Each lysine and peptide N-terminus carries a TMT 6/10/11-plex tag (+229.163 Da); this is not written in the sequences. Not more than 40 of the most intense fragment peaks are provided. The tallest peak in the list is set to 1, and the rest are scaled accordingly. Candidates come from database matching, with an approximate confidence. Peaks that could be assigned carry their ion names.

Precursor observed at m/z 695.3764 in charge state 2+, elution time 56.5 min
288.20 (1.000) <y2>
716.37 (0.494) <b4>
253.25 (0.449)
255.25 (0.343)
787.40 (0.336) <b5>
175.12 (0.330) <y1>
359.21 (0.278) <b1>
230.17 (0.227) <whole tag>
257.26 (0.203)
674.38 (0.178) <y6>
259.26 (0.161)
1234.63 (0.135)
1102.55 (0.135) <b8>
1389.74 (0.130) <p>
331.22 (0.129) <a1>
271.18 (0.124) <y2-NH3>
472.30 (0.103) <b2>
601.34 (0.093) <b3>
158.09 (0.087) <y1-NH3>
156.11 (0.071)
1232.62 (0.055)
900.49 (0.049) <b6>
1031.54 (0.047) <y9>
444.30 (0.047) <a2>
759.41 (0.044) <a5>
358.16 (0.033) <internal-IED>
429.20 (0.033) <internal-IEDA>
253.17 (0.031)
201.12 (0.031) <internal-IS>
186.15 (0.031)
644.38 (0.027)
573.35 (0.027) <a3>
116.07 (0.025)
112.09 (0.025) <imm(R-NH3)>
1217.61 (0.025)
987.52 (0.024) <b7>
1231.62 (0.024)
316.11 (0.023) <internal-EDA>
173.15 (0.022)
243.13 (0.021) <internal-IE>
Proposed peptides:
1) EIEDAISDLR (prob. 99%)
PTMs: only the fixed ones; Formula: C56[13C]4H101N14[15N]O22; Monoisotopic mass: 1388.7350 Da; Bonds covered: 9 of 9; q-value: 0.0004; From protein: Heat shock 70 kDa protein, mitochondrial (KIW84_015644, A0A9D5H182); Location: 611-620; Species: Pisum sativum; Measured neutral mass: 1388.738 Da; Residues whose order the peaks leave open: none

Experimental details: Sample species: Lathyrus oleraceus subsp. oleraceus. Peptides were generated by digestion with trypsin. Data were collected on Q Exactive.